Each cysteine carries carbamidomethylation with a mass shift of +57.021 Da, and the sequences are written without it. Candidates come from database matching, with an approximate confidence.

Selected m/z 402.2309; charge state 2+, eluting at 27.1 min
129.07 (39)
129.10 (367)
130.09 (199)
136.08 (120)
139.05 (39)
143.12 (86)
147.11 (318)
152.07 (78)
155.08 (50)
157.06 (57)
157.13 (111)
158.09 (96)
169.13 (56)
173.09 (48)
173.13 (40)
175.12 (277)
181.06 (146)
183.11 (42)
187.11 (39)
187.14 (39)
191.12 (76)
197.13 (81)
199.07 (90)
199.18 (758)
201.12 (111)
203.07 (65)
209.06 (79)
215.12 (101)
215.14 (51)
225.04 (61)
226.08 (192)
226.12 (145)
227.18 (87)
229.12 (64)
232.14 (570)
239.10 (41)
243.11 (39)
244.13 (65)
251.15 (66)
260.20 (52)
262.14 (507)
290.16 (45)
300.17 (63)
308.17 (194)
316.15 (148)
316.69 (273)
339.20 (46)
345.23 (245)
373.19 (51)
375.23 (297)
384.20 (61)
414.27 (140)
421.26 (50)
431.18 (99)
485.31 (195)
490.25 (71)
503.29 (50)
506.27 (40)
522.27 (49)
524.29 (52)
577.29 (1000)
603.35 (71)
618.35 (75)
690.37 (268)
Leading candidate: LISDIN(+0.98)K [0.99]
Molecular formula: C35H62N8O13 | Calculated mass: 802.4436 Da | Precursor mass error: +4.5 ppm | Share of listed intensity explained: 46% | Cleavages seen: 6 of 6
What each peak is: [(577.29, "y5"), (199.18, "a2"), (262.14, "y2"), (129.10, "y1-H2O"), (147.11, "y1"), (375.23, "y3"), (690.37, "y6"), (130.09, "y1-NH3"), (316.15, "int ISD"), (431.18, "int SDIN(+0.98)"), (227.18, "b2"), (490.25, "y4"), (244.13, "y2-H2O")]

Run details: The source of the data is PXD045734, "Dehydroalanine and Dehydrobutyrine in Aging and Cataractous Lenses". Organism of origin: Homo sapiens. Recorded for this sample: material: lens fiber cells; extract: urea-insoluble fraction; lens region: outer nucleus. For digestion, trypsin was used. Instrument = Q Exactive; fragmentation = HCD.